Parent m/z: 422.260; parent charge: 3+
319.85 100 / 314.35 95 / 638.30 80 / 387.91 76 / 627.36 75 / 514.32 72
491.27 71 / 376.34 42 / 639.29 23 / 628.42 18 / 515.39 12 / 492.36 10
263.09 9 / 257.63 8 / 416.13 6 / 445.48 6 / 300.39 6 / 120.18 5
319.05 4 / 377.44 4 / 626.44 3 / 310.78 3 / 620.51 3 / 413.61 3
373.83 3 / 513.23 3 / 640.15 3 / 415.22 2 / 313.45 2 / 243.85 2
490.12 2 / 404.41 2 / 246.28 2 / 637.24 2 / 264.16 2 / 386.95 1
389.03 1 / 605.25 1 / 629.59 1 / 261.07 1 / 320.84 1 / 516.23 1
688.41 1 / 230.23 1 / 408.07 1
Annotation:
- 120.18: Imm-F
- 257.63: b(3)^2+
- 314.35: b(4)^2+
- 319.85: y(3)^2+
- 376.34: y(1) or y(4)^2+
- 387.91: b(5)^2+
- 415.22: b(2)
- 491.27: y(2)
- 492.36: y(2) M+1
- 514.32: b(3)
- 515.39: b(3) M+1
- 627.36: b(4)
- 628.42: b(4) M+1
- 638.30: y(3)
- 639.29: y(3) M+1
Interpretation: (+229.16)-GQVLFDK(+229.16) (0.99)
Elemental formula: C53[13C]8H99N11[15N]2O15
Explained intensity: 89%
Neutral mass: 1263.758 Da

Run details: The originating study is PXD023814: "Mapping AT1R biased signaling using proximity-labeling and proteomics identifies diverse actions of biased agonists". Sample origin: Homo sapiens. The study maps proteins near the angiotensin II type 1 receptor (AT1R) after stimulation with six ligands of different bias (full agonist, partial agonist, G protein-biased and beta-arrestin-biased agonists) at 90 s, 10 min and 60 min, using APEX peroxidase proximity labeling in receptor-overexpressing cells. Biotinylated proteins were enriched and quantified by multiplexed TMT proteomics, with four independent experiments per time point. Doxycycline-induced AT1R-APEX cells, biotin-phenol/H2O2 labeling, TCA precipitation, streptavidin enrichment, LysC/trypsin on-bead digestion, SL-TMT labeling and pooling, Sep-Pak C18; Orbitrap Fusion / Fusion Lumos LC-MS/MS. The sample: material: cells (streptavidin-enriched proximity-labeled proteins); genotype: doxycycline-inducible AT1R-APEX overexpression; extract: biotin-streptavidin enrichment; method: TMT multiplexed labeling, Orbitrap. Protein cleavage by trypsin. Fragmented by CID. Fragment m/z values are accurate only to about 0.5.